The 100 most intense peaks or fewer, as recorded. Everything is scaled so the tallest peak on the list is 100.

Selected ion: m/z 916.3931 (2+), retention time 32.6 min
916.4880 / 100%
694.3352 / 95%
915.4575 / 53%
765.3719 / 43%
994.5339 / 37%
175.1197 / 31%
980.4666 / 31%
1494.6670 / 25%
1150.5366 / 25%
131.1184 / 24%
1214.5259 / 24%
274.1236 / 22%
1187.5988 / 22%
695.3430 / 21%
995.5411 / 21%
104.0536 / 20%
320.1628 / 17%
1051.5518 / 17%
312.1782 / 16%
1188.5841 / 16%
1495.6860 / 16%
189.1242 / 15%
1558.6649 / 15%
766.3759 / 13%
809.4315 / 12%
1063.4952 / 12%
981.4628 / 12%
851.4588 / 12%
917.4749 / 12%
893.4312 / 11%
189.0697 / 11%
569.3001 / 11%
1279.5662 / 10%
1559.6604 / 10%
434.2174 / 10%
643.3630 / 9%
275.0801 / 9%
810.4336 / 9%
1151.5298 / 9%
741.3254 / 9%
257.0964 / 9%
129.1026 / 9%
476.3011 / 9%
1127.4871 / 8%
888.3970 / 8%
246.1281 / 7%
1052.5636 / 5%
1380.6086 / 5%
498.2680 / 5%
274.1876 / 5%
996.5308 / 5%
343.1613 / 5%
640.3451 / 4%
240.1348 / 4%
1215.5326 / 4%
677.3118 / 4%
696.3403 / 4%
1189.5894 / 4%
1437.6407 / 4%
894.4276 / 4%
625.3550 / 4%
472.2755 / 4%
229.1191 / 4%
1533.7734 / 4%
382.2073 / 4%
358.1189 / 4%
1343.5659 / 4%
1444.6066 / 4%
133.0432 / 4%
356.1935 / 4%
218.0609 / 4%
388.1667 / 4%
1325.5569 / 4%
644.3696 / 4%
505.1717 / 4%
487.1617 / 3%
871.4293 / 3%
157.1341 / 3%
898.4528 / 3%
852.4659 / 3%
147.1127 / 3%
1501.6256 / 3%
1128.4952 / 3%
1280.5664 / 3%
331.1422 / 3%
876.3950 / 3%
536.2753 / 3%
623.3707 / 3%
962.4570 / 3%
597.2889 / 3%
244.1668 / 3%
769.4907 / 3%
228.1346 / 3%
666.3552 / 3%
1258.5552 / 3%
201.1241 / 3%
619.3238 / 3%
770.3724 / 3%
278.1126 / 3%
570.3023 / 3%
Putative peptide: LC(+57.02)GGTESM(+15.99)SQAPYC(+57.02)VR (0.99)
Calculated monoisotopic mass: 1830.7699 Da
Explained intensity: 47%
Bond coverage: 14 of 15
Protein match: 3-ketoacyl-CoA thiolase, mitochondrial (ACAA2, P42765)
Protein positions: 115-130
Protein's organism: Homo sapiens
Precursor neutral mass: 1830.772 Da
Order taken from the database: L1-C2
Ion assignments:
y1 175.1197
y2 274.1876
y3 434.2174
y4 597.2889
y5 694.3352
y6 765.3719
y7 893.4312
y8 980.4666
y9 1127.4871
y10 1214.5259
y11 1343.5659
y12 1444.6066
y13 1501.6256
y14 1558.6649
b2 274.1236
b3 331.1422
b4 388.1667
y5-NH3 677.3118
y7-NH3 876.3950
y8-H2O 962.4570
y9-CH4SO 1063.4952
y10-CH4SO 1150.5366
y11-CH4SO 1279.5662
y11-H2O 1325.5569
y13-CH4SO 1437.6407
y14-CH4SO 1494.6670
a2 246.1281
internal C(+57.02)G 218.0609
internal C(+57.02)GG 275.0801
immonium M 104.0536
immonium C(cam) 133.0432
y5 iso1 695.3430
y5 iso2 696.3403
y6 iso1 766.3759
y7 iso1 894.4276
y8 iso1 981.4628
y9 iso1 1128.4952
y10-CH4SO iso1 1151.5298
y10 iso1 1215.5326
y11-CH4SO iso1 1280.5664
y14 iso1 1559.6604

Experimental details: Sample from Homo sapiens. Fragmentation technique: HCD.